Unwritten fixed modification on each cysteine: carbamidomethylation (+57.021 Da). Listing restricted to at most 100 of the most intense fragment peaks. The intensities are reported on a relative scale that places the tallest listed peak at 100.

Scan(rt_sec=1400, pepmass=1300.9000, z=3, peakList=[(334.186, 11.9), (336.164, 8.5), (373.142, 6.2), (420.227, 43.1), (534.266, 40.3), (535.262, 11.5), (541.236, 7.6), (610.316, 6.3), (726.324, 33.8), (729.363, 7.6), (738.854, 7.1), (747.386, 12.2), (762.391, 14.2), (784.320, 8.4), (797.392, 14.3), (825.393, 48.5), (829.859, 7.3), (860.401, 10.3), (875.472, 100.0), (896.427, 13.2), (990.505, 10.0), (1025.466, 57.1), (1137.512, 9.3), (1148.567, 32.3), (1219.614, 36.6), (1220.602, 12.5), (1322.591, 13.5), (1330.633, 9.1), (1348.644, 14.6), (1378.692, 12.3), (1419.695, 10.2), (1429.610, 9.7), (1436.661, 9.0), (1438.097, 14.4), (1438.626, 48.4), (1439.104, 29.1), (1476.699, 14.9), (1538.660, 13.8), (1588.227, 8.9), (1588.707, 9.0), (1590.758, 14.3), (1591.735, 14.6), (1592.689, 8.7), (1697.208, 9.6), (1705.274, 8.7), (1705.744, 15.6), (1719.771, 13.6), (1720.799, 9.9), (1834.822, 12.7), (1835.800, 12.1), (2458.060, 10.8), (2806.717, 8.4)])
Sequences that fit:
1. TAMSTPHVAEPAENEQDEQDEN(deam)GAEASADLRADAMAK (low)
2. TAMSTPHVAEPAENEQDEQ(deam)DENGAEASADLRADAMAK (very low)
3. TAMSTPHVAEPAENEQ(deam)DEQDENGAEASADLRADAMAK (very low)
4. TAMSTPHVAEPAEN(deam)EQDEQDENGAEASADLRADAMAK (very low)
Same sequence; the site is what is uncertain.
Species: Homo sapiens
Neutral mass: 3899.678 Da
Interpreted peaks (best match): 334.19 = internal PHV | 336.16 = internal TPH | 420.23 = y4 | 534.27 = internal PHVAE | 535.26 = y5 | 610.32 = y12++ | 726.32 = b7 | 738.85 = y15++ | 762.39 = y7 | 797.39 = a8 | 825.39 = b8 | 875.47 = y8 | 896.43 = b9 | 990.51 = y9 | 1025.47 = b10 | 1148.57 = y11 | 1219.61 = y12 | 1322.59 = b13 | 1330.63 = y13-H2O | 1348.64 = y13 | 1419.70 = y14 | 1429.61 = y27-H2O++ | 1436.66 = b14 | 1438.63 = y27++ | 1476.70 = y15 | 1538.66 = y29++ | 1591.74 = y16 | 1720.80 = y17 | 1835.80 = y18

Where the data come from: organism=Homo sapiens. Protease: trypsin. Acquired with HCD fragmentation.